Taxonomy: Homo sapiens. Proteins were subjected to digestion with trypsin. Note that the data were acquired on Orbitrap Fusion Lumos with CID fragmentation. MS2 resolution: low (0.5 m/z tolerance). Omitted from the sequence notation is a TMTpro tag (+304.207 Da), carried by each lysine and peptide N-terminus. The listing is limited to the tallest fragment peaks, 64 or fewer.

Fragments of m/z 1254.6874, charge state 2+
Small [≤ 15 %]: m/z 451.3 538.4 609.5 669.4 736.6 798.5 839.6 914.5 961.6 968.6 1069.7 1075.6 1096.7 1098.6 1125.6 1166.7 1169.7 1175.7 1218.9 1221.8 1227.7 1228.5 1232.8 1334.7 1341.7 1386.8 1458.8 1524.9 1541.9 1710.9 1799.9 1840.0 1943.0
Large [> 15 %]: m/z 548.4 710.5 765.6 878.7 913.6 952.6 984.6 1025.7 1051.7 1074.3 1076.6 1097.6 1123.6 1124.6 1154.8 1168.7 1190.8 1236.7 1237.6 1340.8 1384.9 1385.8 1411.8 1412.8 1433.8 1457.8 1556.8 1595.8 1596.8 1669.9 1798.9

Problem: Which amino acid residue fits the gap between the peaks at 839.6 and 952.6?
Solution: For a gap of 113.0, the match is leucine or isoleucine (L/I), with residue mass 113.1.

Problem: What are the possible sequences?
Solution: GPPIEDAIASSDVLETASK
How sure: 99%

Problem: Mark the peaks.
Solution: y1 = 451.3; y2 = 538.4; y3 = 609.5; b4 = 669.4; y4 = 710.5; b5 = 798.5; y5 = 839.6; b6 = 913.6; b6 M+1 = 914.5; y6 = 952.6; b7 = 984.6; y17++ = 1025.7; y7 = 1051.7; a8 = 1069.7; y18++ = 1074.3; b8 = 1097.6; b8 M+1 = 1098.6; y8 = 1166.7; b9 = 1168.7; b9 M+1 = 1169.7; a10 = 1227.7; y9-NH3 = 1236.7; b10-H2O = 1237.6; y10 = 1340.8; y10 M+1 = 1341.7; y11 = 1411.8; y11 M+1 = 1412.8; b12 = 1457.8; b12 M+1 = 1458.8; y12 = 1524.9; b13 = 1556.8; y13 = 1595.8; y13 M+1 = 1596.8; b14 = 1669.9; y14 = 1710.9; b15 = 1798.9; b15 M+1 = 1799.9; y15 = 1840.0; a17 = 1943.0

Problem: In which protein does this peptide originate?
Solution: HBS1-like protein (HBS1L, Q9Y450), residues 196 to 214.

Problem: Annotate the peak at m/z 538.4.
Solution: The ion y2 gives the peak at m/z 538.4; it corresponds to the last 2 residues (SK), charge 1+.